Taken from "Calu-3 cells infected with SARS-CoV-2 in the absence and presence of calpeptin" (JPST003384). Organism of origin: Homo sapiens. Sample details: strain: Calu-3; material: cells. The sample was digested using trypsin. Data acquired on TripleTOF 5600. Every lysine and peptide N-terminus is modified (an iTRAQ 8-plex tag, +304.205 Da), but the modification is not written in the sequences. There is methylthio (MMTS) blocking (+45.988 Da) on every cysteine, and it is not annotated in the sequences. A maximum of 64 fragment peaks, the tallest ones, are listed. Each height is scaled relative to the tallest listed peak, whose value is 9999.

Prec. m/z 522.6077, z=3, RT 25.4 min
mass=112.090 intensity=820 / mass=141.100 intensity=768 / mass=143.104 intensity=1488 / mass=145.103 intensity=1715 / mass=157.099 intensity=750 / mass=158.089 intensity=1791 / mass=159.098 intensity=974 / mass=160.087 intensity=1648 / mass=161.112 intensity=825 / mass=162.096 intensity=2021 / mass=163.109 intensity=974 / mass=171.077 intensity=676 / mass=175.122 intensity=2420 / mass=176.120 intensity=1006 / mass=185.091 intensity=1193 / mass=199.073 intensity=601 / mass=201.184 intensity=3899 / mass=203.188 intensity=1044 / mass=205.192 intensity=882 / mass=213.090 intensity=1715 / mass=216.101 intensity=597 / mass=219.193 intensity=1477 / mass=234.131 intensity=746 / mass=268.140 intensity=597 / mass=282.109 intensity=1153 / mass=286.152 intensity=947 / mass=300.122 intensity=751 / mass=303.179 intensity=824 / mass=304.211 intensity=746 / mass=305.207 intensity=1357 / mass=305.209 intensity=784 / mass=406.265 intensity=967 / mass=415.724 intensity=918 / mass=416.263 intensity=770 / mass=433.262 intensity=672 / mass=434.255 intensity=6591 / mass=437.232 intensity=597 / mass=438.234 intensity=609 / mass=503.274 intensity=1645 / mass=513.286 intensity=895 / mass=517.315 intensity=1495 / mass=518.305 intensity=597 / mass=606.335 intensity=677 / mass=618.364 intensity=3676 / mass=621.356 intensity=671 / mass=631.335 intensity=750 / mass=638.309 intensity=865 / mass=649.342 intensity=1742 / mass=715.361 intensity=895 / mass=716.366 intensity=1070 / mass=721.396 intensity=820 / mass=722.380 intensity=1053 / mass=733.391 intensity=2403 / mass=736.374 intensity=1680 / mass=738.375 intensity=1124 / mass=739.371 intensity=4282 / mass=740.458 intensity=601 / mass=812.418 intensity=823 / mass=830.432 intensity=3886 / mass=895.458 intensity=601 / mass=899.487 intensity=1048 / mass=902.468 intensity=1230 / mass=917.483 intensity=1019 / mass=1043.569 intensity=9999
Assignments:
| m/z | ion |
|---|---|
| 175.122 | y1 |
| 303.179 | y2 |
| 416.263 | y3 |
| 517.315 | y4 |
| 618.364 | y5 |
| 733.391 | y6 |
| 830.432 | y7 |
| 415.724 | y7++ |
| 917.483 | y8 |
| 434.255 | b1 |
| 649.342 | b3 |
| 736.374 | b4 |
| 286.152 | y2-NH3 |
| 715.361 | y6-H2O |
| 716.366 | y6-NH3 |
| 812.418 | y7-H2O |
| 503.274 | b2-H2O |
| 631.335 | b3-H2O |
| 406.265 | a1 |
| 621.356 | a3 |
| 282.109 | int. SPD-H2O |
| 300.122 | int. SPD |
Shortlist:
- ESQSPDTTIQR: 0.99
Calculated monoisotopic mass: 1564.8000 Da | Error: +0.8 ppm | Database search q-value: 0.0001 | Protein: Transportin-1 (TNPO1, Q92973) | Location: 29-39 | Precursor neutral mass: 1564.801 Da | Residues the ladder does not order: S2-Q3